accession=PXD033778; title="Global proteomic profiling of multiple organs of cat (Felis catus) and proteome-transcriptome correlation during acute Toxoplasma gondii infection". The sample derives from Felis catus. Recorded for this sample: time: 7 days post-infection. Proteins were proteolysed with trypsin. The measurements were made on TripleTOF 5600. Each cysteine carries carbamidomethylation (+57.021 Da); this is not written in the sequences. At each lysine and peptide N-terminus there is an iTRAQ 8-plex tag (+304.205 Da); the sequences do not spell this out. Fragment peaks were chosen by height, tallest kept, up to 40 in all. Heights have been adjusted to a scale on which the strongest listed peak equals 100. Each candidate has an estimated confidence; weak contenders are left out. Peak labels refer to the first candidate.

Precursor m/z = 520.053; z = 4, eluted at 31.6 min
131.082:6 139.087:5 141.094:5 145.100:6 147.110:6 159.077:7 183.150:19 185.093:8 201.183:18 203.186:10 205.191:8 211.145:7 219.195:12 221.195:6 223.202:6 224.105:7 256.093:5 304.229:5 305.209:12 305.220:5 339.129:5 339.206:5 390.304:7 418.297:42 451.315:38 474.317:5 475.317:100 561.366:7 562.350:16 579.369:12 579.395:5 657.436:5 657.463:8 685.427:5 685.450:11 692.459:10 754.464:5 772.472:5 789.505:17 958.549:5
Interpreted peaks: 451.315 = y1 | 579.369 = y2 | 692.459 = y3 | 789.505 = y4 | 418.297 = b1 | 475.317 = b2 | 685.450 = b4 | 772.472 = b5 | 958.549 = b7 | 561.366 = y2-H2O | 562.350 = y2-NH3 | 754.464 = b5-H2O | 390.304 = a1 | 131.082 = internal SA-CO | 159.077 = internal SA | 305.209 = whole tag
Suggested sequence: LGPISADGTTAPLQK (prob. 99%)
Mods: only the fixed ones
Elemental formula: C78[13C]14H157N23[15N]2O28
Monoisotopic mass: 2076.2040 Da
Bonds covered: 9 of 14
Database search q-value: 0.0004
Protein match: Tenascin XB (TNXB, A0ABI7YZP1)
Protein positions: 3286-3300
Measured neutral mass: 2076.183 Da
Order taken from the database: P3-I4, A6-D7, G8-A11